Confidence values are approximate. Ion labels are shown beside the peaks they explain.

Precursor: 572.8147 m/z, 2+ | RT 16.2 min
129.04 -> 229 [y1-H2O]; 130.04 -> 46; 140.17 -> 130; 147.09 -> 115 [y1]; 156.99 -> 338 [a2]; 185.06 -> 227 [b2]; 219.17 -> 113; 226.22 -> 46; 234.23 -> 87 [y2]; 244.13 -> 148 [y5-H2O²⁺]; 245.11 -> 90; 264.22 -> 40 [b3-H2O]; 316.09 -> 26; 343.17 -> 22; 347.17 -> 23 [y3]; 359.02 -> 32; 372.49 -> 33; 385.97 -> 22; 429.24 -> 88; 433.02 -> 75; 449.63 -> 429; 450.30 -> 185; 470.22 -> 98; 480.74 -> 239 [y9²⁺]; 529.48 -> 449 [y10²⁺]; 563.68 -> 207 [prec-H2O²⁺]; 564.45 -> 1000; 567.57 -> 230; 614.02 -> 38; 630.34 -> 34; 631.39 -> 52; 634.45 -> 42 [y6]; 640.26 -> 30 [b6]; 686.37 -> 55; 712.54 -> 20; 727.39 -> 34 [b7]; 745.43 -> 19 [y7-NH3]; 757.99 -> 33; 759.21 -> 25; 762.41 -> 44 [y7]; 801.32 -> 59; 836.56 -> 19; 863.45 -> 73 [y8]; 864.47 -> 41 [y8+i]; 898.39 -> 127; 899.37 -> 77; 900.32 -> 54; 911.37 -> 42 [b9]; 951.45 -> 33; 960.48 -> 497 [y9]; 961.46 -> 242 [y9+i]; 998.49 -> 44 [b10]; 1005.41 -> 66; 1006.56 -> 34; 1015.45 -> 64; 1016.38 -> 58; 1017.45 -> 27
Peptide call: SPPTKESALSK
Probability correct: 0.99
PTMs: none
Precursor mass error: +1.1 ppm
Explained intensity: 48%

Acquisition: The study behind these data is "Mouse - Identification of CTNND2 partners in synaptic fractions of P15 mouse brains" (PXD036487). This one is from Mus musculus. Sample conditions: strain: Swiss; material: brain synaptic membrane fraction; time: postnatal day 15. Digestion protease: trypsin. Acquisition details: instrument Orbitrap Fusion, fragmentation HCD. Expect fragment mass errors of up to 0.5 m/z.